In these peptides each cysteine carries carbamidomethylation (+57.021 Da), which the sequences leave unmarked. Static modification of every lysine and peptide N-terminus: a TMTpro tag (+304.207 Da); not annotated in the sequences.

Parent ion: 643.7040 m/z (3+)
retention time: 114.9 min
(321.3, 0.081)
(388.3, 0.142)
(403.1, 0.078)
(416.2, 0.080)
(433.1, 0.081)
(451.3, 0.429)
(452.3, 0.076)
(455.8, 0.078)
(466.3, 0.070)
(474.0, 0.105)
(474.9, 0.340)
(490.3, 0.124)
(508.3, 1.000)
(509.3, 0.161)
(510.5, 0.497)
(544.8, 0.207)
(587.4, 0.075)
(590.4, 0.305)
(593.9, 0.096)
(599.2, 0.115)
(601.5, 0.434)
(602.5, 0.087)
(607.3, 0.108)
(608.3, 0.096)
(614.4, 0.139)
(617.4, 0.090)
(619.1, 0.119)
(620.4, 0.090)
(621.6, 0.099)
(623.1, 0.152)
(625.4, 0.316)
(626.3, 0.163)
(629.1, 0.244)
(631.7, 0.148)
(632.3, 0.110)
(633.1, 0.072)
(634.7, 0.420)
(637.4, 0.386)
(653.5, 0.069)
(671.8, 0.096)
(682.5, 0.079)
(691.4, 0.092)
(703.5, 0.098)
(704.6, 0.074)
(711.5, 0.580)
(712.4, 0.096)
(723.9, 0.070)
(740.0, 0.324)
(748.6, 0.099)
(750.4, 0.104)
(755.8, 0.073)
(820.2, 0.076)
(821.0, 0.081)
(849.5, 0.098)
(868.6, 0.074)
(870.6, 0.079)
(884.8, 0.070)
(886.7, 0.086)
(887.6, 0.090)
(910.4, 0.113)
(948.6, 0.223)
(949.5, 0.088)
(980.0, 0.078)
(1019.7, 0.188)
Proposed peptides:
1. TTLASAVACLEGK - secure
Chemical formula: C71[13C]14H147N17[15N]4O26S
Calculated mass: 1928.0898 Da
Cleavages seen: 8 of 12
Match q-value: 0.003
From protein: BRCA1-associated protein (BRAP, Q7Z569)
Location: 39-51
Taxon: Homo sapiens
Residues the ladder does not order: T1-A4, S5-A6
Annotated peaks: 508.3 = y(2), 711.5 = b(11)²⁺, 510.5 = b(8)²⁺, 451.3 = y(1), 637.4 = y(3), 474.9 = b(7)²⁺, 740.0 = b(12)²⁺, 590.4 = b(9)²⁺, 948.6 = b(7), 1019.7 = b(8), 509.3 = y(2) 13C, 910.4 = y(5), 750.4 = y(4), 849.5 = b(6), 691.4 = b(4), 949.5 = b(7) 13C, 416.2 = b(6)-H2O²⁺, 455.8 = y(5)²⁺, 452.3 = y(1) 13C

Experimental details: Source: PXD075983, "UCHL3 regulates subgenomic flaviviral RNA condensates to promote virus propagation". The specimen is from Homo sapiens. Sample details: strain: HEK293; material: streptavidin pulldown of cell lysate; extract: biotinylated proteins (BASU proximity labelling, streptavidin enrichment); mixed conditions: ZIKV sfRNA-BoxB or control RNA motif, Zika virus or mock infection. For digestion, trypsin was used. These are CID spectra acquired on Q Exactive HF. Fragment tolerance: 0.5 m/z.